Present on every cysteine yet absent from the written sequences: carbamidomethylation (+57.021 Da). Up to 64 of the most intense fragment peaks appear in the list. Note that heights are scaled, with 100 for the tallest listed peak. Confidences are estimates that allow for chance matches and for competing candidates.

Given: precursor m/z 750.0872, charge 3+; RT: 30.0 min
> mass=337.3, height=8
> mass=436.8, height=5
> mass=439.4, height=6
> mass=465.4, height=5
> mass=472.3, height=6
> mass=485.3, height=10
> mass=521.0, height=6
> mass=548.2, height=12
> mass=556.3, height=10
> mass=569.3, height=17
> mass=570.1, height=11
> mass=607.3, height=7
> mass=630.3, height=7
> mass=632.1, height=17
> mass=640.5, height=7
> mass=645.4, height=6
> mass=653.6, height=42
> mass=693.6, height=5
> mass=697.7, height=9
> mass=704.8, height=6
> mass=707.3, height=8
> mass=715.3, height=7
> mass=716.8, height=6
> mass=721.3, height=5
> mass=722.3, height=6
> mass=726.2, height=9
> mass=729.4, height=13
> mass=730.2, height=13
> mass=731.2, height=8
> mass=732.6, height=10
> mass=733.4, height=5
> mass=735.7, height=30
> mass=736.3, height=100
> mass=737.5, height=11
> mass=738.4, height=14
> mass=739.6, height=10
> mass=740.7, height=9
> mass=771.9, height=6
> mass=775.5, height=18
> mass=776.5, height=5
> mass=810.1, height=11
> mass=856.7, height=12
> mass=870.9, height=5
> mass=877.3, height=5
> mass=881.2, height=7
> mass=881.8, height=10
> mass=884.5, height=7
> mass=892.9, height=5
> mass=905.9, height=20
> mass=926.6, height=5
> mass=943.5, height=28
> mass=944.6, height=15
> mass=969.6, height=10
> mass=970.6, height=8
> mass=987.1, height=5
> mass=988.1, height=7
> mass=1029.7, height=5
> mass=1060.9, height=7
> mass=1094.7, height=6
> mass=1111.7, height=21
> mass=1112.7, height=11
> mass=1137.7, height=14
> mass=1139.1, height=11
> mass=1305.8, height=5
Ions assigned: y5 at 630.3 | y8 at 969.6 | y8^2 at 485.3 | y10 at 1137.7 | y10^2 at 569.3 | y12 at 1305.8 | y12^2 at 653.6 | y18^2 at 905.9 | y22^2 at 1060.9 | b5 at 439.4 | b7 at 607.3 | b9 at 775.5 | b11 at 943.5 | b11^2 at 472.3 | b13 at 1111.7 | b13^2 at 556.3 | b15^2 at 640.5 | b18^2 at 810.1 | b21^2 at 987.1 | b11-17 at 926.6 | b9 isotope at 776.5 | b11 isotope at 944.6 | b13 isotope at 1112.7
Peptide call: KPAAAPAPAPAPAPAPAK[Carbamyl]PKEEK
How sure: likely, 80%
Alternatives: KPAAAPAPAPAPAPAPAKPK[Carbamyl]EEK (long shot, 5%); something unlisted (long shot, 15%)
The doubt is over which residue is modified.
Protein: Myosin light chain 1/3, skeletal muscle isoform (Myl1, P05977) | Residues: 9-31 | Organism: Mus musculus

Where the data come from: Taxonomy: Mus musculus. Proteolysis: trypsin. Mass spectrometer: LTQ Orbitrap Elite. Fragments were measured at unit resolution, so match them within 0.5 m/z.